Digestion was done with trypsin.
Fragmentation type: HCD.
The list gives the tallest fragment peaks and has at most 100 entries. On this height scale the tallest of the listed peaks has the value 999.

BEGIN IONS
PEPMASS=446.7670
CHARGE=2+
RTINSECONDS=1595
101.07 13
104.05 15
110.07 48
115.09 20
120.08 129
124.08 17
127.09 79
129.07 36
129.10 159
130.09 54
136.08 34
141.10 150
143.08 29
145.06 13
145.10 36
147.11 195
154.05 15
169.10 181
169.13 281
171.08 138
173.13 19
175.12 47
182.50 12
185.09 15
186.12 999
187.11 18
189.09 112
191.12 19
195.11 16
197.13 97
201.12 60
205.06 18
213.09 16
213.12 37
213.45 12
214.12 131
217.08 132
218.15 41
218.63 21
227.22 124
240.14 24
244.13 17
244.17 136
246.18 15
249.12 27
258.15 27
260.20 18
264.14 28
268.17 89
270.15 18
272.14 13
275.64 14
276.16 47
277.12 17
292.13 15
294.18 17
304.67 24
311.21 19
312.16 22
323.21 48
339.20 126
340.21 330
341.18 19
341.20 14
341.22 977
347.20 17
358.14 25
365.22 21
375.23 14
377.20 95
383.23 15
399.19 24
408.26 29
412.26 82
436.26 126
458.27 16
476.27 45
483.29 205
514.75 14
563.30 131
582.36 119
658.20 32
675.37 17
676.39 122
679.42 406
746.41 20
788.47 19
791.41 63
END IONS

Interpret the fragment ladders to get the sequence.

The 2+ precursor ion, m/z 446.7670, has neutral mass 891.519 Da.

y-ion ladder, read starting at the C-terminus, from H2O plus a proton (19.018):
y1 147.11: +128.09 = K
y2 244.17: +97.06 = P
y3 341.22: +97.05 = P
y4 412.26: +71.04 = A
y5 483.29: +71.03 = A
y6 582.36: +99.07 = V
y7 679.42: +97.06 = P
Between the last y ion and the whole peptide (MH+): 213.11 = a gap consistent with G + R, or N + V

These singly charged ions give only part of the sequence: [213.11 Da]PVAAPPK.

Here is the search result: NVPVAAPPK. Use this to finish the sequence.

- NV: calculated 213.111, observed 213.11
The whole peptide comes to 891.518 Da, against 891.519 measured.

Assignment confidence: 99%
Matched peaks:
115.09 → int(AA-CO)
129.10 → y1-H2O+
130.09 → y1-NH3+
141.10 → int(AP-CO)
143.08 → int(AA)
147.11 → y1+
169.10 → int(AP)
169.13 → int(VP-CO)
186.12 → a2+
195.11 → int(PP)
197.13 → int(VP)
214.12 → b2+
240.14 → int(AAP)
244.17 → y2+
268.17 → int(PVA)
323.21 → y3-H2O+
339.20 → int(PVAA)
340.21 → y7++
341.22 → y3+
412.26 → y4+
436.26 → int(PVAAP)
483.29 → y5+
582.36 → y6+
679.42 → y7+